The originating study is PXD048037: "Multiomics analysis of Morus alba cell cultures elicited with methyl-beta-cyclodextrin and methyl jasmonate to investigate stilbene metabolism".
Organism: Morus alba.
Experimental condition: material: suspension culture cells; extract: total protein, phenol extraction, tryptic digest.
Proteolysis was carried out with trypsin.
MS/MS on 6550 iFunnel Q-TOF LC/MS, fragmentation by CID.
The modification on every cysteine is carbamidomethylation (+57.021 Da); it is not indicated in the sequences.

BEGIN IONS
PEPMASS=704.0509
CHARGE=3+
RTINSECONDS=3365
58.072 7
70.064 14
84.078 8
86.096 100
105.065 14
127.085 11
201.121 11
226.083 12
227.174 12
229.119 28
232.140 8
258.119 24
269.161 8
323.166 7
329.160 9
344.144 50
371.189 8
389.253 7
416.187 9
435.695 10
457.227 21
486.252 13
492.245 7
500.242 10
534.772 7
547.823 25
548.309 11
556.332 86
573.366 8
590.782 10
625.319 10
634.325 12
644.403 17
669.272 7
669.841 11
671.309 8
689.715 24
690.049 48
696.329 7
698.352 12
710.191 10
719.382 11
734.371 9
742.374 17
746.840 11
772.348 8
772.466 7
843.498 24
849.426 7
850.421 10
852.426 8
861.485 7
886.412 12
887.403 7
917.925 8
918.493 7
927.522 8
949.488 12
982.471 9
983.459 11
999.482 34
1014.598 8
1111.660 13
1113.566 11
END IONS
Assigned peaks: 389.253 y3; 573.366 y5; 644.403 y6; 772.466 y7; 843.498 y8; 1014.598 y9; 1111.660 y10; 556.332 y10^2; 258.119 b2; 329.160 b3; 772.348 b7; 886.412 b8; 999.482 b9; 500.242 b9^2; 634.325 b11^2; 669.841 b12^2; 547.823 y10-NH3^2; 918.493 y17-NH3^2; 625.319 b6-H2O; 982.471 b9-NH3; 852.426 b16-H2O^2; 227.174 internal LL; 269.161 internal PK[Carbamyl]; 70.064 Imm-P; 86.096 Imm-L/I
Call: AWAGKEENIPK[Carbamyl]AQAALLTR [good]
Calculated mass: 2109.1331 Da; Error: -1.0 ppm; Matched intensity: 49%; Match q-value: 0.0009; Neutral mass: 2109.131 Da; Order taken from the database: A1-W2, G4-E7, A15-L16, L17-R19